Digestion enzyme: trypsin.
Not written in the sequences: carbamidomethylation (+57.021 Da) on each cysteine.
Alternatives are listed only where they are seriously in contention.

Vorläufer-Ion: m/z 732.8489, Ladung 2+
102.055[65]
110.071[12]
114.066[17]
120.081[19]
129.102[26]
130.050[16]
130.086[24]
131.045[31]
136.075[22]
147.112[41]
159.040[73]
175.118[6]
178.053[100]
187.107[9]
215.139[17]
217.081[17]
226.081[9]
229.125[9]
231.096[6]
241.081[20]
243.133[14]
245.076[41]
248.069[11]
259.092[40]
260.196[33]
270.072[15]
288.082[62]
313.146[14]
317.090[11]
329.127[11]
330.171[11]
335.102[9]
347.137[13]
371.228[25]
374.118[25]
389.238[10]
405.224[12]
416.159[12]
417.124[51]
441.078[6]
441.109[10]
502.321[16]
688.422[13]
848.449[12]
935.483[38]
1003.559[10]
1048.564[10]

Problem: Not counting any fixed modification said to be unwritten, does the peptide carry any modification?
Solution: Yes. The peptide carries the following: carbamylation on the N-terminus.

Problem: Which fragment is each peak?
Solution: Imm-E = 102.06; y1-H2O = 129.10; y1-NH3 = 130.09; a1 = 131.05; y1 = 147.11; b1 = 159.04; int. SV = 187.11; int. EL-CO = 215.14; int. EE-CO = 231.10; int. EE-H2O = 241.08; int. EL = 243.13; int. SC = 248.07; int. EE = 259.09; y2 = 260.20; b2-H2O = 270.07; b2 = 288.08; int. SCS-H2O = 317.09; int. CSV-H2O = 329.13; int. SCS = 335.10; int. CSV = 347.14; y3-H2O = 371.23; y3 = 389.24; b3 = 417.12; y4 = 502.32; y6 = 688.42; y7 = 848.45; y8 = 935.48; y9 = 1048.56

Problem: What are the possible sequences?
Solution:
* (+43.01)-DEELSCSVLELK: highly likely

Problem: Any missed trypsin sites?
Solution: No missed cleavages.